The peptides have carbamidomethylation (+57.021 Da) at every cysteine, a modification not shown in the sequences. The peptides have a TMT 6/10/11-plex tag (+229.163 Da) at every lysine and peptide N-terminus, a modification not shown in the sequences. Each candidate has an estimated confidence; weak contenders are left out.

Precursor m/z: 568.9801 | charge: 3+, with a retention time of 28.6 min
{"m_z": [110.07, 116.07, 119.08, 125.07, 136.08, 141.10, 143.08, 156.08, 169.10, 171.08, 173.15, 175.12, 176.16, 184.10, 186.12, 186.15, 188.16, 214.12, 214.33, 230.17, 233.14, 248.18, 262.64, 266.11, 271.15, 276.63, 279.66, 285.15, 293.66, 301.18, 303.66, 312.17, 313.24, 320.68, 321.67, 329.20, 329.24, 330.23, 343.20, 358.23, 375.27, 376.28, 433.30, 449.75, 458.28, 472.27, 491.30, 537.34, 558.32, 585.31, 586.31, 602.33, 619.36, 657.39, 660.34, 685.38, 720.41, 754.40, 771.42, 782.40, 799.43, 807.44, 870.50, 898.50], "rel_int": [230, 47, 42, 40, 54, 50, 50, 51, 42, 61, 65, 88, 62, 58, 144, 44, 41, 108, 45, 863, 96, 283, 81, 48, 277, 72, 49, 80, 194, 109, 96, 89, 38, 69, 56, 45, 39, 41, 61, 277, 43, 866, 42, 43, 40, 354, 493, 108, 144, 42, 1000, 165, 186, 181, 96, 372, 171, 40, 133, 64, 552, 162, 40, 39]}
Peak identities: 376.28: y1, 491.30: y2, 619.36: y3, 720.41: y4, 807.44: y5, 358.23: b1, 472.27: b2, 586.31: b3, 685.38: b4, 799.43: b5, 898.50: b6, 602.33: y3-NH3, 301.18: y3-H2O²⁺, 782.40: b5-NH3, 330.23: a1, 558.32: a3, 657.39: a4, 870.50: a6, 186.12: internal-NV-CO, 214.12: internal-NV, 230.17: intact tag
Top hit: QNNVNVSTQDK (firm, 99%)
Modifications: only the fixed ones | Chemical formula: C65[13C]8H123N19[15N]2O25 | Share of listed intensity explained: 66% | Cleavages seen: 10 of 10 | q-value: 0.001 | Source protein: Protein transport protein SEC7, putative (PF3D7_1442900, Q8IL42) | Species: Plasmodium falciparum | Observed mass: 1703.918 Da

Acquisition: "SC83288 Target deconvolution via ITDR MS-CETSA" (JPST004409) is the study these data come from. The origin of the sample is Plasmodium falciparum. Target deconvolution of the antimalarial compound SC83288 in live Plasmodium falciparum using isothermal dose-response mass spectrometry cellular thermal shift assay (ITDR-MS-CETSA). Cells were treated with a 10-point drug concentration range plus DMSO, heated at one of four temperatures (37, 50, 55, 60 °C), and the dose series was multiplexed by TMT labelling and split into 20 high-pH fractions per temperature. The sample: run type: fraction series; material: live cells; treatment: SC83288 dose series and vehicle (DMSO); thermal challenge temperature: 37 °C; TMT channels: 10-point SC83288 concentration range and DMSO; fraction: 8. For digestion, trypsin was used. The mass spectrometer used was Q Exactive, with HCD as the fragmentation method.